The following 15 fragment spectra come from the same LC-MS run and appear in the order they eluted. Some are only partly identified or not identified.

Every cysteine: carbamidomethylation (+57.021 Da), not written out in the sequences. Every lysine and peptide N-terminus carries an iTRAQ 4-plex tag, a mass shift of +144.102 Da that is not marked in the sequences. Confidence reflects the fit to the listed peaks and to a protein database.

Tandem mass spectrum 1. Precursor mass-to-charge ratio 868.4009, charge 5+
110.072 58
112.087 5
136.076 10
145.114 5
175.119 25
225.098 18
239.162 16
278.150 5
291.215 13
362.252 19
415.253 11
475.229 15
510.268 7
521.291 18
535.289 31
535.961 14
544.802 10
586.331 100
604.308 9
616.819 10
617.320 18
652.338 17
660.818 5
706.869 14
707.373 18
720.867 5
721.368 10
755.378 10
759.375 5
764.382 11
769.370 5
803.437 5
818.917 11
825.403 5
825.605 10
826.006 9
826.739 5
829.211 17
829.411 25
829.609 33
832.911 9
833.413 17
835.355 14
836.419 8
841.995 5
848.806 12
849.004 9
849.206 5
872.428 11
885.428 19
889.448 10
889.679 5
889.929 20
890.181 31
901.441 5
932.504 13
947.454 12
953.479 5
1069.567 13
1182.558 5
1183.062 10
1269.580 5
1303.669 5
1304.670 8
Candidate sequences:
#1 NRPGLSYHYAHSHLAEEEGEDKEDS[Phospho]RPPT[Phospho]PVSQR picked at isotope +1 (likely)
Annotation: imm H 110.072, imm R-NH3 112.087, imm Y 136.076, y1+ 175.119, b2+ 415.253, b8++ 535.289, y5+ 586.331, b9++ 616.819, b9++ M+1 617.320, b10++ 652.338, b11++ 720.867, b11++ M+1 721.368, b12-H2O++ 755.378, b12++ 764.382, b13++ 832.911, b13++ M+1 833.413, b14++ 889.448, b7+ 932.504, b8+ 1069.567, b10+ 1303.669, b10+ M+1 1304.670

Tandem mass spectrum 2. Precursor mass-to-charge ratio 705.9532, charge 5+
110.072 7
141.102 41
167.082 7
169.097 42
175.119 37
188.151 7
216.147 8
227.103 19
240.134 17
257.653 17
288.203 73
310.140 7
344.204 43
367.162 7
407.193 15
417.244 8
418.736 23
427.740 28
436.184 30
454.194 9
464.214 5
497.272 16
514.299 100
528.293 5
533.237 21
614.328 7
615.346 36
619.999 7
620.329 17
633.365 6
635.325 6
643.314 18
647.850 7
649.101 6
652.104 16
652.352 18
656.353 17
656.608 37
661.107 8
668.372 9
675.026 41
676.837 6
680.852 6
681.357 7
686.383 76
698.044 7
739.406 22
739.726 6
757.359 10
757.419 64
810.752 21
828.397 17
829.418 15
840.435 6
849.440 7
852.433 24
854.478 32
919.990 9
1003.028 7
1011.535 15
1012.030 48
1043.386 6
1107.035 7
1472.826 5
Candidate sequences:
#1 AQPSDNAPEKGNKS[Phospho]PSPPPDGSPAATPEIR picked at isotope +1 (likely)
#2 AQPSDNAPEKGNKSPS[Phospho]PPPDGSPAATPEIR picked at isotope +1 (long shot)
#3 AQPSDNAPEKGNKSPSPPPDGS[Phospho]PAATPEIR picked at isotope +1 (long shot)
Positional isomers that this scan does not fully resolve.
Annotation (top candidate): int AP-CO 141.102, int AP 169.097, y1+ 175.119, a1+ 188.151, b1+ 216.147, int PE 227.103, int PAA 240.134, y4++ 257.653, y2+ 288.203, int PPD 310.140, b2+ 344.204, int PPDG 367.162, int PPPD 407.193, y3+ 417.244, y8-H2O++ 418.736, y8++ 427.740, int PPDGS 454.194, int PPPDG 464.214, y4-NH3+ 497.272, y4+ 514.299, b4+ 528.293, y5+ 615.346, b5+ 643.314, y6-H2O+ 668.372, y6+ 686.383, y7-H2O+ 739.406, b6+ 757.359, y7+ 757.419, b7+ 828.397, y17-H3PO4++ 829.418, y8+ 854.478, b14-H3PO4++ 919.990, b16-H3PO4++ 1012.030

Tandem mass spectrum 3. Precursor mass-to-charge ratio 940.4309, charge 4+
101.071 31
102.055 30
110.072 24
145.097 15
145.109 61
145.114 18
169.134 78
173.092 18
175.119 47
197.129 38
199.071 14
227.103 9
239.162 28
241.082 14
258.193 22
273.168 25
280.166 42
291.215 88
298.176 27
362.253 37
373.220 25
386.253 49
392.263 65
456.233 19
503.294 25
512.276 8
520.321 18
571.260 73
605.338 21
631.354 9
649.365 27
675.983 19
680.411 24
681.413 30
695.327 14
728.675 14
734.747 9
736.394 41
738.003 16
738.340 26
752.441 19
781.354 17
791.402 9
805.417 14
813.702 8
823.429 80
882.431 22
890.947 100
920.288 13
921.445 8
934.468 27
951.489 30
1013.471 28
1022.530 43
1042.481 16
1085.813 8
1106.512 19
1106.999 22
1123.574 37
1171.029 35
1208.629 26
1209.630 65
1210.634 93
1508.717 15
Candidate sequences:
#1 LQPS[Phospho]TVHDYRQEEGGSDGEEPVTAQSSEQTK picked at isotope +1 (toss-up)
#2 LQPST[Phospho]VHDYRQEEGGSDGEEPVTAQSSEQTK picked at isotope +1 (long shot)
Positional isomers that this scan does not fully resolve.
Annotation (top candidate): imm Q 101.071, imm E 102.055, imm H 110.072, tag ion 145.109, b1+ 258.193, int PVT-H2O 280.166, y1+ 291.215, int PVT 298.176, b2+ 386.253, y2+ 392.263, y3-NH3+ 503.294, y3+ 520.321, y4-H2O+ 631.354, y4+ 649.365, y5+ 736.394, b6-H3PO4+ 752.441, y6-H2O+ 805.417, y6+ 823.429, y7-NH3+ 934.468, y7+ 951.489, b17-H3PO4++ 1013.471, y8+ 1022.530, b19-H3PO4++ 1106.512, y9+ 1123.574, b20-H3PO4++ 1171.029

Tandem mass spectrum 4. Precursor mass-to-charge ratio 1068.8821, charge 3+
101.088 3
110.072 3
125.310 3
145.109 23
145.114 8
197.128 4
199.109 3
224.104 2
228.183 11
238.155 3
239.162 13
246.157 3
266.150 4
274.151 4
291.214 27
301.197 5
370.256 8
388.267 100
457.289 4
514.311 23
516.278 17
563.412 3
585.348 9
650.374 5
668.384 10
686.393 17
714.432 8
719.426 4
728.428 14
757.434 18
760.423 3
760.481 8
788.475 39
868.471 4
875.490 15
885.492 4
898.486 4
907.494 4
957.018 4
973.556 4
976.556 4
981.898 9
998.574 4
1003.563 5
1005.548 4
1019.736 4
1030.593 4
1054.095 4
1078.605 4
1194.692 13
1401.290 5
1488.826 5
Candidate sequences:
#1 ELEKPM[Oxidation]QSKPQS[Phospho]PVIQATAGS[Phospho]PK picked at isotope +1 (very likely)
Molecular formula: C122[13C]12H229N33[15N]4O46P2S
Matched intensity: 66%
Backbone bonds with an ion: 6 of 22
Annotation: tag ion 145.109, int PV 197.128, a1+ 246.157, b1+ 274.151, y1+ 291.214, y2-H2O+ 370.256, y2+ 388.267, y3-H3PO4+ 457.289, y4-H3PO4+ 514.311, b3+ 516.278, y5-H3PO4+ 585.348, y6-H3PO4+ 686.393, y7-H3PO4+ 757.434, b9++ 760.423, a4+ 760.481, b4+ 788.475, y8-H3PO4+ 885.492, b12-H3PO4++ 907.494, y9-H3PO4+ 998.574, b14-H3PO4++ 1005.548, y11-H3PO4+ 1194.692

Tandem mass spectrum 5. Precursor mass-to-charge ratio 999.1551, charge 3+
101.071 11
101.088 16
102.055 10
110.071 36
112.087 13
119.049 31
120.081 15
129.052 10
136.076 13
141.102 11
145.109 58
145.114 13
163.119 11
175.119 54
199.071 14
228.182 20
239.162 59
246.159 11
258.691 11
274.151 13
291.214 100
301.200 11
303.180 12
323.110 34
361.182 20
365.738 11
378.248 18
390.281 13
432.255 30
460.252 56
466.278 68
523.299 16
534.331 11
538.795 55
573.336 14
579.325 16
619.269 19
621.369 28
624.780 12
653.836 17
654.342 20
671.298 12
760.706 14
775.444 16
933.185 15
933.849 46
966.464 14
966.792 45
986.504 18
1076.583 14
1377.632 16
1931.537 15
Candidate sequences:
#1 ESVLNS[Phospho]SVKTGNESGSNLSDSGSVK picked at isotope +1 (long shot)
#2 ESVLNS[Phospho]SVKTGNESGSN[Deamidated]LSDSGSVK (long shot)
#3 ESVLNS[Phospho]SVKTGN[Deamidated]ESGSNLSDSGSVK (long shot)
#4 ESVLN[Deamidated]S[Phospho]SVKTGNESGSNLSDSGSVK (long shot)
A deamidated peptide is hard to tell from a heavier isotope of the unmodified one.
Annotation (top candidate): imm E 102.055, tag ion 145.109, y3++ 239.162, a1+ 246.159, b1+ 274.151, y1+ 291.214, b2+ 361.182, y2+ 390.281, a3+ 432.255, b3+ 460.252, y4+ 534.331, b4+ 573.336, y5+ 621.369

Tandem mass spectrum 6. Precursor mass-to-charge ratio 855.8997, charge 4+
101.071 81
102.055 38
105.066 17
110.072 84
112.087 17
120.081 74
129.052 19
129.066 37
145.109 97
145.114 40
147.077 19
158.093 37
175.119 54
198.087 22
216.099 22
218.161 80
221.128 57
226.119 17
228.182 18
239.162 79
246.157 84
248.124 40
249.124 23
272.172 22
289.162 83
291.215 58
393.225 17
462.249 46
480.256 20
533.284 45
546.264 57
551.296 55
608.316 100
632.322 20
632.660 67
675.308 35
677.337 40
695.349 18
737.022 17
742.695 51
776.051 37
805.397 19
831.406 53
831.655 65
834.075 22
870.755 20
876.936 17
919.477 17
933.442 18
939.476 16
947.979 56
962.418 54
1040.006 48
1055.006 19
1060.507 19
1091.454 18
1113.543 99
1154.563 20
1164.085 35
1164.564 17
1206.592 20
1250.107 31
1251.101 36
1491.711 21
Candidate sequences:
#1 TFSAGSQSSVFS[Phospho]DKMKQEGTEEQEGGR picked at isotope +1 (likely)
#2 TFSAGSQSS[Phospho]VFSDKMKQEGTEEQEGGR picked at isotope +1 (long shot)
Positional isomers that this scan does not fully resolve.
Annotation (top candidate): imm Q 101.071, imm E 102.055, imm R-NH3 112.087, imm F 120.081, int AG 129.066, tag ion 145.109, y1-NH3+ 158.093, y1+ 175.119, int SQ-H2O 198.087, int SQ 216.099, a1+ 218.161, b1+ 246.157, y3+ 289.162, b2+ 393.225, b3-H2O+ 462.249, b3+ 480.256, b4-H2O+ 533.284, y5+ 546.264, b4+ 551.296, b5+ 608.316, y14+++ 632.322, y14+++ M+1 632.660, y6+ 675.308, b6-H2O+ 677.337, b6+ 695.349, b7-H2O+ 805.397, y14-NH3++ 939.476, y14++ 947.979, y9+ 962.418, y16-H3PO4++ 1040.006, y10+ 1091.454, y17-H3PO4++ 1113.543, y19-H3PO4++ 1206.592, y20-H3PO4++ 1250.107, y12+ 1491.711

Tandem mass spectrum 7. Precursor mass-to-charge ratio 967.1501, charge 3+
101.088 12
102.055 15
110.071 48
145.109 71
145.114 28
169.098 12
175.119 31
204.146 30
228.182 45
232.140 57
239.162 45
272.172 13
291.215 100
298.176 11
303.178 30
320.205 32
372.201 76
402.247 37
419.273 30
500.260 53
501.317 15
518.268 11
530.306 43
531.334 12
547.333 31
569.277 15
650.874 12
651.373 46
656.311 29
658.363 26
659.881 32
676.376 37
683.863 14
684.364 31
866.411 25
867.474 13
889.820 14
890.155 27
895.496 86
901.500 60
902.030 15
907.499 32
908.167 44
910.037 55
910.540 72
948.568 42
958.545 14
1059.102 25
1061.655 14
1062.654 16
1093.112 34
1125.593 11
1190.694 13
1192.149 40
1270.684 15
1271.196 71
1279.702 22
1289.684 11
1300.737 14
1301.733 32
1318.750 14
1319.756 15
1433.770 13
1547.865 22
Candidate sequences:
#1 SASQS[Phospho]S[Phospho]LDKLDQELKEQQK picked at isotope +1 (toss-up)
#2 SAS[Phospho]QS[Phospho]SLDKLDQELKEQQK picked at isotope +1 (long shot)
#3 SAS[Phospho]QSS[Phospho]LDKLDQELKEQQK picked at isotope +1 (long shot)
Positional isomers that this scan does not fully resolve.
Annotation (top candidate): imm E 102.055, tag ion 145.109, a1+ 204.146, b1+ 232.140, y1+ 291.215, b2+ 303.178, b3-H2O+ 372.201, y2-NH3+ 402.247, y2+ 419.273, b4-H2O+ 500.260, int LDK 501.317, b4+ 518.268, y3-NH3+ 530.306, y6++ 531.334, y3+ 547.333, y8-H2O++ 650.874, y8-NH3++ 651.373, y4-H2O+ 658.363, y8++ 659.881, y4+ 676.376, y11++ 910.037, y11++ M+1 910.540, y5+ 948.568, y12-H2O++ 958.545, y6+ 1061.655, y6+ M+1 1062.654, y7+ 1190.694, y8-H2O+ 1300.737, y8-NH3+ 1301.733, y8+ 1318.750, y8+ M+1 1319.756, y9+ 1433.770

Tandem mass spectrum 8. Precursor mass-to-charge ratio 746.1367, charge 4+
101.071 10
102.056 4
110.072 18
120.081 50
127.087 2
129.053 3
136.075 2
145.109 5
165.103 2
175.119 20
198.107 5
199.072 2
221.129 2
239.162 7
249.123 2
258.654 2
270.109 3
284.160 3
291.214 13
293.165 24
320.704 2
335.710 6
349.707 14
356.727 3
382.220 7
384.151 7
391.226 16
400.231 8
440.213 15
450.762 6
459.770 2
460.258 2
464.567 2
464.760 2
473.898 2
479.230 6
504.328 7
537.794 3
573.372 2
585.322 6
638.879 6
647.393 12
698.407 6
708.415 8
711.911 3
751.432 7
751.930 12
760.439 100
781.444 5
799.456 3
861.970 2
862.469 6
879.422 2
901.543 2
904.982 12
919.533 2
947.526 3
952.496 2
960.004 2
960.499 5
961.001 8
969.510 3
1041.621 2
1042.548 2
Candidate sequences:
#1 RQSS[Phospho]LTFQSSDPEHVRQSLLTAIR picked at isotope +1 (likely)
#2 RQS[Phospho]SLTFQSSDPEHVRQSLLTAIR picked at isotope +1 (long shot)
Positional isomers that this scan does not fully resolve.
Annotation (top candidate): imm Q 101.071, imm E 102.056, imm H 110.072, imm F 120.081, tag ion 145.109, y1+ 175.119, int TF-CO 221.129, int TF 249.123, b3++ 258.654, b4-H3PO4++ 293.165, b5-H3PO4++ 349.707, b6-H3PO4++ 400.231, b6-H2O++ 440.213, b8-H3PO4++ 537.794, y5+ 573.372, b4-H3PO4+ 585.322, y11-NH3++ 638.879, y11++ 647.393, b5-H3PO4+ 698.407, y12++ 711.911, y13-H2O++ 751.432, y13-NH3++ 751.930, y13++ 760.439, b6-H3PO4+ 799.456, b6-H2O+ 879.422, y8+ 901.543, y16++ 904.982, y17-H2O++ 960.004, y17-NH3++ 960.499, y17-NH3++ M+1 961.001, y18++ 1042.548

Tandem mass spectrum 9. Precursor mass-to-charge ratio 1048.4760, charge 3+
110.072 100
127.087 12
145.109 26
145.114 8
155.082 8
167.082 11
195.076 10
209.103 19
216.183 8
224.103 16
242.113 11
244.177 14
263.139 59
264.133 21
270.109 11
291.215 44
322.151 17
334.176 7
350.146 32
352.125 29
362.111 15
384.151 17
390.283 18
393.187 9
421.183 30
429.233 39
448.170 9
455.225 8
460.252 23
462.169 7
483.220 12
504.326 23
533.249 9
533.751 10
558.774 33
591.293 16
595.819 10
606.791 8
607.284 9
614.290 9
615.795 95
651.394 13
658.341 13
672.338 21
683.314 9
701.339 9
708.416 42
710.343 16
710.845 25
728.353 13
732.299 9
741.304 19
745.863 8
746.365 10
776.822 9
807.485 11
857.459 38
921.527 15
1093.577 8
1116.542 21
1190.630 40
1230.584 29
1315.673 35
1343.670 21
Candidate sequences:
#1 VVGGREN[Deamidated]GS[Phospho]DNLPPSPGSGDQTLPDHAPF picked at isotope +1 (toss-up)
Annotation: imm H 110.072, tag ion 145.109, a1+ 216.183, int SPG-H2O 224.103, int SPG 242.113, b1+ 244.177, y2+ 263.139, y3+ 334.176, int PDH 350.146, int PDHA 421.183, b7++ 429.233, int PSPGSG 483.220, b11-H3PO4++ 606.791, y6+ 683.314, b7+ 857.459

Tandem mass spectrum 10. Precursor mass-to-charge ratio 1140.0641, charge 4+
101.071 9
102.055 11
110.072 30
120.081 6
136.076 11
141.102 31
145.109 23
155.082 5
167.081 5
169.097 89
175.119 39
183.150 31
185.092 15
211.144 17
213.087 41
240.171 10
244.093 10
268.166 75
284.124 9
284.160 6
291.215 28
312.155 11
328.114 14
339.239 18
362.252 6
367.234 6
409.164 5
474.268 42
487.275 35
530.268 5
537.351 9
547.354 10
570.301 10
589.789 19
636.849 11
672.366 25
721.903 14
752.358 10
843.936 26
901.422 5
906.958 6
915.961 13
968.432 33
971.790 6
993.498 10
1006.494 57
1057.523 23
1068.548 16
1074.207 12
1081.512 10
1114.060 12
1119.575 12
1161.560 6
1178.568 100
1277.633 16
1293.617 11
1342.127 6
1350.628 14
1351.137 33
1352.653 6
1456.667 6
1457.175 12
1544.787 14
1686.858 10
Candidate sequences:
#1 RADGKQEQAAVEDSGPGEINEDDPDVPAVVPLSEYDAVER picked at isotope +2 (likely)
#2 RADGKQEQAAVEDSGPGEIN[Deamidated]EDDPDVPAVVPLSEYDAVER picked at isotope +1 (long shot)
A deamidated peptide is hard to tell from a heavier isotope of the unmodified one.
Annotation (top candidate): imm Q 101.071, imm E 102.055, imm Y 136.076, int PA-CO 141.102, tag ion 145.109, int GP 155.082, int PA 169.097, y1+ 175.119, int PL-CO 183.150, int DP-CO 185.092, int PL 211.144, int DP 213.087, int NE 244.093, int VPA 268.166, int PGE 284.124, int PDV 312.155, int DDP 328.114, int VPAV 367.234, y4+ 474.268, b3+ 487.275, y10++ 589.789, b9++ 636.849, b10++ 672.366, b11++ 721.903, y6+ 752.358, b13++ 843.936, b15-H2O++ 906.958, b15++ 915.961, y8+ 968.432, b18++ 1057.523, y9+ 1081.512, b19++ 1114.060, y10+ 1178.568, y11+ 1277.633, b23-NH3++ 1342.127, b23++ 1350.628, b23++ M+1 1351.137, b25++ 1456.667, b25++ M+1 1457.175, y14+ 1544.787, b13+ 1686.858

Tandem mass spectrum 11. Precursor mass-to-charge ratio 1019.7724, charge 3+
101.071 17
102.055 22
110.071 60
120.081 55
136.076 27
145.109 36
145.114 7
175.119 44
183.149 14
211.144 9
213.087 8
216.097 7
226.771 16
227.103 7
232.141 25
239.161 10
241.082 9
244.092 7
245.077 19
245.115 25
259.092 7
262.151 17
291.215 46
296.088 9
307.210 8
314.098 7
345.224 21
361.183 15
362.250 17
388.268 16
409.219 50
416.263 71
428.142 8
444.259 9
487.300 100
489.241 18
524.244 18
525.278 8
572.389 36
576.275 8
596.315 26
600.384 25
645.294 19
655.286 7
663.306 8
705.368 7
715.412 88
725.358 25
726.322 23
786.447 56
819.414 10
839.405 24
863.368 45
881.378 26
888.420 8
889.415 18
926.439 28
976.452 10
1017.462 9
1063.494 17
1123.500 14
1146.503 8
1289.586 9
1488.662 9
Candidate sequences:
#1 SEQSSM[Oxidation]S[Phospho]IEFGQESPEHSLAMDFSR picked at isotope +1 (likely)
#2 SEQSSM[Oxidation]SIEFGQES[Phospho]PEHSLAMDFSR picked at isotope +1 (long shot)
#3 SEQSS[Phospho]M[Oxidation]SIEFGQESPEHSLAMDFSR picked at isotope +1 (long shot)
Positional isomers that this scan does not fully resolve.
Annotation (top candidate): imm Q 101.071, imm E 102.055, imm H 110.071, imm F 120.081, tag ion 145.109, y1+ 175.119, b1+ 232.141, y2+ 262.151, b2+ 361.183, y3+ 409.219, b3+ 489.241, y4+ 524.244, b4+ 576.275, y11++ 645.294, y5+ 655.286, b5+ 663.306, y6+ 726.322, y7+ 839.405, y8+ 926.439, y9+ 1063.494, y11+ 1289.586

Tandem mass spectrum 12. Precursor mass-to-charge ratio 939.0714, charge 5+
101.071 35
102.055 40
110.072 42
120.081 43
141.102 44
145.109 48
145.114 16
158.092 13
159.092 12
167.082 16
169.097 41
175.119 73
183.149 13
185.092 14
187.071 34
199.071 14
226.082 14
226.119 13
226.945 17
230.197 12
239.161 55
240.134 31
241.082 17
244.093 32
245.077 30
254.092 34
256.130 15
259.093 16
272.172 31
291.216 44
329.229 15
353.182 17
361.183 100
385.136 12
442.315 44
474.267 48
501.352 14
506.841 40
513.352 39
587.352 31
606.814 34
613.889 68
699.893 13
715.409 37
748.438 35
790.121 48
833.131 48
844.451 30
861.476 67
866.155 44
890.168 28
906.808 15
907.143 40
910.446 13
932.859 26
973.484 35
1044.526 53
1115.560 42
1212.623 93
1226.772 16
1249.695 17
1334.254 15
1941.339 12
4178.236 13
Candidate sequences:
#1 IALALNKVDGPDVALKDSDQVAQSDGEES[Phospho]PAAEEQLLGER picked at isotope +1 (likely)
#2 IALALNKVDGPDVALKDSDQVAQS[Phospho]DGEESPAAEEQLLGER picked at isotope +1 (long shot)
#3 IALALNKVDGPDVALKDS[Phospho]DQVAQSDGEESPAAEEQLLGER picked at isotope +1 (long shot)
Positional isomers that this scan does not fully resolve.
Annotation (top candidate): imm Q 101.071, imm E 102.055, int PA-CO 141.102, tag ion 145.109, y1-NH3+ 158.092, int PA 169.097, y1+ 175.119, int GE 187.071, a1+ 230.197, int PAA 240.134, int EE-H2O 241.082, int DQ 244.093, int EE 259.093, b2+ 329.229, y3+ 361.183, int DGPD 385.136, b3+ 442.315, y4+ 474.267, b7++ 506.841, b4+ 513.352, y5+ 587.352, y11++ 606.814, b9++ 613.889, y6+ 715.409, b12++ 748.438, b19+++ 790.121, y7+ 844.451, y9+ 1044.526, y10+ 1115.560, y11+ 1212.623, b9+ 1226.772

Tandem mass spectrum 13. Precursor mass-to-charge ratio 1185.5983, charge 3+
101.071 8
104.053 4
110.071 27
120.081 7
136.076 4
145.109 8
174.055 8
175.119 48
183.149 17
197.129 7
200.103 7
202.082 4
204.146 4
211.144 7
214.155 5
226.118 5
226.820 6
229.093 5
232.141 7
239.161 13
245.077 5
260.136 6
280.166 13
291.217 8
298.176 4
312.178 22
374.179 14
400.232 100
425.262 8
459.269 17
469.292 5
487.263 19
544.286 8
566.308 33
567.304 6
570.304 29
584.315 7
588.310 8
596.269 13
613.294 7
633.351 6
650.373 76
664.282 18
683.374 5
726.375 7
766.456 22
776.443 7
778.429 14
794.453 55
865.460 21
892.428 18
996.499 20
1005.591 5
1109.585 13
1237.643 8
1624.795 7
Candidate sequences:
#1 SVS[Phospho]PSPLPLSSNNIAQISN[Deamidated]GQQLMSQPQLHR picked at isotope +1 (toss-up)
#2 SVS[Phospho]PSPLPLSSNNIAQISNGQQLMSQPQLHR picked at isotope +2 (long shot)
#3 SVS[Phospho]PSPLPLSSNNIAQISNGQ[Deamidated]QLMSQPQLHR picked at isotope +1 (long shot)
A deamidated peptide is hard to tell from a heavier isotope of the unmodified one.
Annotation (top candidate): imm Q 101.071, imm M 104.053, imm H 110.071, tag ion 145.109, y1+ 175.119, int PL-CO 183.149, int AQ 200.103, int SN 202.082, a1+ 204.146, int PL 211.144, int QP 226.118, int NN 229.093, b1+ 232.141, int SPL-H2O 280.166, int SPL 298.176, y2+ 312.178, b3-H3PO4+ 400.232, y3+ 425.262, b5-H3PO4+ 584.315, int PLSSNN 613.294, y5-NH3+ 633.351, y5+ 650.373, b5-H2O+ 664.282, y6+ 778.429, b7-H3PO4+ 794.453, y7+ 865.460, b7+ 892.428, y8+ 996.499, y9+ 1109.585, y10+ 1237.643, y14+ 1624.795

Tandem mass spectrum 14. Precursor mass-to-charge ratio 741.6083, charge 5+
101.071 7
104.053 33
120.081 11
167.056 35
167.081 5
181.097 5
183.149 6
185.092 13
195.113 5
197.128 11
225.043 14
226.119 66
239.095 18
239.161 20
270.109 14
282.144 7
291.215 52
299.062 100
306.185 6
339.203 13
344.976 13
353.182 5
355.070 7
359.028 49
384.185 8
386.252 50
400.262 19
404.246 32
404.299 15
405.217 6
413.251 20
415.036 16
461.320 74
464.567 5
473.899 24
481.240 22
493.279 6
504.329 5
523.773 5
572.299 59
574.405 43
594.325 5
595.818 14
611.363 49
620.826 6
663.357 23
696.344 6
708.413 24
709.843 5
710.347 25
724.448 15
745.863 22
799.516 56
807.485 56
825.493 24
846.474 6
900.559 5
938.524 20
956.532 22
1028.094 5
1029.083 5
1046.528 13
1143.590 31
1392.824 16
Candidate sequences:
#1 LQPQITMIPPSAQPPRTQT[Phospho]PPLGQTPQLGLK picked at isotope +2 (likely)
#2 LQPQITMIPPSAQPPRT[Phospho]QTPPLGQTPQLGLK picked at isotope +2 (long shot)
Positional isomers that this scan does not fully resolve.
Annotation (top candidate): imm Q 101.071, imm M 104.053, int PS-H2O 167.081, int PS 185.092, int PP 195.113, int QP 226.119, int PPS 282.144, y1+ 291.215, int PQI 339.203, int PPSA 353.182, int PSAQ 384.185, b2+ 386.252, y6++ 400.262, y2+ 404.299, y3+ 461.320, int PPSAQ 481.240, int PPLGQ 493.279, y4+ 574.405, int PPLGQT 594.325, b4+ 611.363, b5+ 724.448, y6+ 799.516, b6-H2O+ 807.485, b6+ 825.493, y7+ 900.559, b7-H2O+ 938.524, b7+ 956.532, y18-H3PO4++ 1028.094, y12+ 1392.824

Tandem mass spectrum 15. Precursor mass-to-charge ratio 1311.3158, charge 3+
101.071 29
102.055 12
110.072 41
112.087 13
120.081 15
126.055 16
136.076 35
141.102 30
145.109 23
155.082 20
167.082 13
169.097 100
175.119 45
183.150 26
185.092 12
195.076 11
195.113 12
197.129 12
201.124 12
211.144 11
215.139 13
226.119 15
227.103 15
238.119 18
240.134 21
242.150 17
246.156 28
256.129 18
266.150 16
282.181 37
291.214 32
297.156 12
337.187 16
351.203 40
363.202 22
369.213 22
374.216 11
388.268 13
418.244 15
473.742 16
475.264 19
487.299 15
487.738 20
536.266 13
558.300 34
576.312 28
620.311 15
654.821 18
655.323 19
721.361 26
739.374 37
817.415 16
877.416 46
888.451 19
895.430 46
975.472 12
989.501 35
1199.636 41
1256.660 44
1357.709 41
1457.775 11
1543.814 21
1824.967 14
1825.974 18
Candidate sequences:
#1 TTAGTYSS[Phospho]PPPASYSTLQAPALSVTGPITANSEQIAR picked at isotope +2 (likely)
#2 TTAGTYS[Phospho]SPPPASYSTLQAPALSVTGPITANSEQIAR picked at isotope +2 (long shot)
Positional isomers that this scan does not fully resolve.
Annotation (top candidate): imm Q 101.071, imm E 102.055, imm R-NH3 112.087, imm Y 136.076, tag ion 145.109, y1+ 175.119, int PAS-H2O 238.119, int APA 240.134, b1+ 246.156, int PAS 256.129, int PPA 266.150, int PAL 282.181, int QAP 297.156, int PPPA 363.202, int PALS 369.213, b3+ 418.244, b4+ 475.264, y4+ 487.299, b5-H2O+ 558.300, b5+ 576.312, b6-H2O+ 721.361, b6+ 739.374, y7+ 817.415, y8+ 888.451, b8-H3PO4+ 895.430, y9+ 989.501, y11+ 1199.636, y12+ 1256.660, y13+ 1357.709, y15+ 1543.814, y18+ 1824.967, y18+ M+1 1825.974

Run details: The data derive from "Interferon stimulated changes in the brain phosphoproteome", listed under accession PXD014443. Source species: Mus musculus. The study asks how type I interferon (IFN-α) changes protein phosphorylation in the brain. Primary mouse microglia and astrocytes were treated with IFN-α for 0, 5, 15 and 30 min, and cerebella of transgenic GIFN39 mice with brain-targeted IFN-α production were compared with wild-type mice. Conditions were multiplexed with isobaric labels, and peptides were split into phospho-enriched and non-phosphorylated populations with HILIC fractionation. The protease here was trypsin. Instrument: Q Exactive.